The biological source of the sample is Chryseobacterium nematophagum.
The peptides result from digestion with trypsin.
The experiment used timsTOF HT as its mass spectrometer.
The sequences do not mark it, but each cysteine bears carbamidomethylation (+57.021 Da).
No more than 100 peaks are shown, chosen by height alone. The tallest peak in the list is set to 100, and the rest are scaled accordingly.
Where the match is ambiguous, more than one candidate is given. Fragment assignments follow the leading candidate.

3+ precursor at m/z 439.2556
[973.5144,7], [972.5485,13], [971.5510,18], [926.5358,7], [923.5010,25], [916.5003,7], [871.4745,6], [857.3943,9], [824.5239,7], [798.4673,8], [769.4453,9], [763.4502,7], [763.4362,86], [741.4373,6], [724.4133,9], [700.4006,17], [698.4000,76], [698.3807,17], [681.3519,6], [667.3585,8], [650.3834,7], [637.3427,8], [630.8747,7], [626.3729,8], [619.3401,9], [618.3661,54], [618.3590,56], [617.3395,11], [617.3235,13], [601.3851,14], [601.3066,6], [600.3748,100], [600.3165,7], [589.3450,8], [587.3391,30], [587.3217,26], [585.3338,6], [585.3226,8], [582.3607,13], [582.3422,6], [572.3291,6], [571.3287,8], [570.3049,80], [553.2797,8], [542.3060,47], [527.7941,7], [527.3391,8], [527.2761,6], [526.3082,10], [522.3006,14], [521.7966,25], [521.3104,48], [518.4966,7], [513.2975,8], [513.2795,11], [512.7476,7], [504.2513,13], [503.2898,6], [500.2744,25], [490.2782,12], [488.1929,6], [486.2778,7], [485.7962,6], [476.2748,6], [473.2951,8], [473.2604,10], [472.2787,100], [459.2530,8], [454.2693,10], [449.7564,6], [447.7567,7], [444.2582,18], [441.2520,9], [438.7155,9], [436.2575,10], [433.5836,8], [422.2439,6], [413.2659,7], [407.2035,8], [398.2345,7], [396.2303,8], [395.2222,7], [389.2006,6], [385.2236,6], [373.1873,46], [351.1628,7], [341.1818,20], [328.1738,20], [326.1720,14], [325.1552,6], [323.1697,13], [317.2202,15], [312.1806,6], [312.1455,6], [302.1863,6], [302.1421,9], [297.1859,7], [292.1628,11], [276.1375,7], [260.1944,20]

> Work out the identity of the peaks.
317.2202 [y3 +AVK], 521.3104 [y5 +GF], 618.3590 [y6 +P], 328.1738 [b3 +GNR], 441.2520 [b4 +L], 570.3049 [b5 +E], 698.4000 [b6 +K], 398.2345 [b7++ +P], 500.2744 [b9++ +GF], 585.3226 [b11++ +AV], 971.5510 [y9-NH3], 485.7962 [y9-H2O++], 486.2778 [y9-NH3++], 553.2797 [b5-NH3], 341.1818 [b6-NH3++], 527.2761 [b10-NH3++], 413.2659 [a4], 542.3060 [a5], 433.5836 [p-NH3+++], 276.1375 [int(GFA)], 373.1873 [int(PGFA)], 513.2795 [int(NRLE)], 972.5485 [y9-NH3 iso1]

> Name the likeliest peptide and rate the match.
GNRLEKPGFAVK, very strong

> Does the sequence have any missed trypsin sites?
The peptide has 1, after R3.